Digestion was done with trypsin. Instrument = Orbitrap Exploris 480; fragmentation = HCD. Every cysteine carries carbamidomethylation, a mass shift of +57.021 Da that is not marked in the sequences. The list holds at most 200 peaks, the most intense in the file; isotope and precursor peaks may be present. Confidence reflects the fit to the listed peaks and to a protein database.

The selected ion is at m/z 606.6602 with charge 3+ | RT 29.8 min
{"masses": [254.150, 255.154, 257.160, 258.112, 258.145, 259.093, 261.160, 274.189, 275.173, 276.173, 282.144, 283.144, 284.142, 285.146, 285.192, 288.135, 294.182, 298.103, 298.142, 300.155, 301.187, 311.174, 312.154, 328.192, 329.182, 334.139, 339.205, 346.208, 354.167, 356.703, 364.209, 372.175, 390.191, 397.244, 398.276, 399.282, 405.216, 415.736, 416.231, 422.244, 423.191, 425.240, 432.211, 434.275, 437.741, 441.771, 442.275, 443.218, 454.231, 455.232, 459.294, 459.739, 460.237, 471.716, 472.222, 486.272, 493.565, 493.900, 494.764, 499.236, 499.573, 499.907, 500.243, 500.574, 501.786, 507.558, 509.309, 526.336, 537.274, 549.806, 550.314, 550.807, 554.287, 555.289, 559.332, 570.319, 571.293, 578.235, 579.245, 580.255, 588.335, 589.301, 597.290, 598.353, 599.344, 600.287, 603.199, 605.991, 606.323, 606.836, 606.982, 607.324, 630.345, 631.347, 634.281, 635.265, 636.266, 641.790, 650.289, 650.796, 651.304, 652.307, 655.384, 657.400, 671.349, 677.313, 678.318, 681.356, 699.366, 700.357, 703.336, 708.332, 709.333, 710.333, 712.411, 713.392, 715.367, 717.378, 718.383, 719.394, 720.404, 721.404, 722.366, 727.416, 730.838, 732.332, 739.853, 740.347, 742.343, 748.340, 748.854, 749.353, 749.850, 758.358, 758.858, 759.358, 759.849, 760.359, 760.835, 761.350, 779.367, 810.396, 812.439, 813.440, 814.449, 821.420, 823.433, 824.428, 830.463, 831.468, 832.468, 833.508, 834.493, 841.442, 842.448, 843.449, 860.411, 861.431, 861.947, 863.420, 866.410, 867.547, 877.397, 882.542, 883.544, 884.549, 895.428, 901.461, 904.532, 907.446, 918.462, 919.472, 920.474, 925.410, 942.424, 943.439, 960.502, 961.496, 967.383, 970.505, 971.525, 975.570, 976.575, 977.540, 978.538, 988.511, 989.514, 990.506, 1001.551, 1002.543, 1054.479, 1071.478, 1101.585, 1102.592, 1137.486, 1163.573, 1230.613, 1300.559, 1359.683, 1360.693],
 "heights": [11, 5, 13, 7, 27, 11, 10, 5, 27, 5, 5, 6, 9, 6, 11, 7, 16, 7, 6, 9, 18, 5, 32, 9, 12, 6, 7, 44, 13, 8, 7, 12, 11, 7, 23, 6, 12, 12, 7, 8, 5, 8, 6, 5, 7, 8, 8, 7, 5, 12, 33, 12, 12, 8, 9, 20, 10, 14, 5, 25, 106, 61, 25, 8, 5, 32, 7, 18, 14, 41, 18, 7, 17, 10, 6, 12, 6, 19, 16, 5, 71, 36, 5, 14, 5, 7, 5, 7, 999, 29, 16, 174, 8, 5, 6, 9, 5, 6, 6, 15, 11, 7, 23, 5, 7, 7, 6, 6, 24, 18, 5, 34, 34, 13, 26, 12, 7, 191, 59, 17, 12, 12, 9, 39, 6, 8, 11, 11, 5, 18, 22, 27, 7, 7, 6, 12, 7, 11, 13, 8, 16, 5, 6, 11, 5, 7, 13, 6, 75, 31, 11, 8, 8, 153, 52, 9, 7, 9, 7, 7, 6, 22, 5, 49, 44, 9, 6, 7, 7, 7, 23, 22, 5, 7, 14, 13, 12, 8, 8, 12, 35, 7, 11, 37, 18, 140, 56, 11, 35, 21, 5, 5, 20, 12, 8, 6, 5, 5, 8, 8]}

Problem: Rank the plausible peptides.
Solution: KGVIQEGEFLEELAQK (almost certain, 99%)

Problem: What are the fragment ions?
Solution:
  275.17 y2
  346.21 y3
  459.29 y4
  588.34 y5
  717.38 y6
  830.46 y7
  415.74 y7(2+)
  977.54 y8
  285.19 b3
  398.28 b4
  526.34 b5
  655.38 b6
  328.19 b6(2+)
  356.70 b7(2+)
  841.44 b8
  988.51 b9
  494.76 b9(2+)
  1101.59 b10
  1359.68 b12
  257.16 y2-H2O
  258.15 y2-NH3
  329.18 y3-NH3
  570.32 y5-H2O
  699.37 y6-H2O
  700.36 y6-NH3
  813.44 y7-NH3
  960.50 y8-NH3
  509.31 b5-NH3
  823.43 b8-H2O
  970.51 b9-H2O
  259.09 int. EE
  261.16 int. FL
  334.14 int. GEF
  354.17 int. LEE-H2O
  372.18 int. LEE
  276.17 y2 iso1
  399.28 b4 iso1
  718.38 y6 iso1
  814.45 y7-NH3 iso1
  831.47 y7 iso1
  832.47 y7 iso2
  842.45 b8 iso1
  843.45 b8 iso2
  978.54 y8 iso1
  989.51 b9 iso1
  1102.59 b10 iso1
  1360.69 b12 iso1

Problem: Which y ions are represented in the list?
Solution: y2, y3, y4, y5, y6, y7 and y8.

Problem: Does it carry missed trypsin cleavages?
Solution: Uncut after K1; total 1.

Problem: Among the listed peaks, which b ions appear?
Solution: b3, b4, b5, b6, b7, b8, b9, b10 and b12.

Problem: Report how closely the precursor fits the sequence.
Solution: +0.9 ppm, based on a calculated m/z of 606.6596.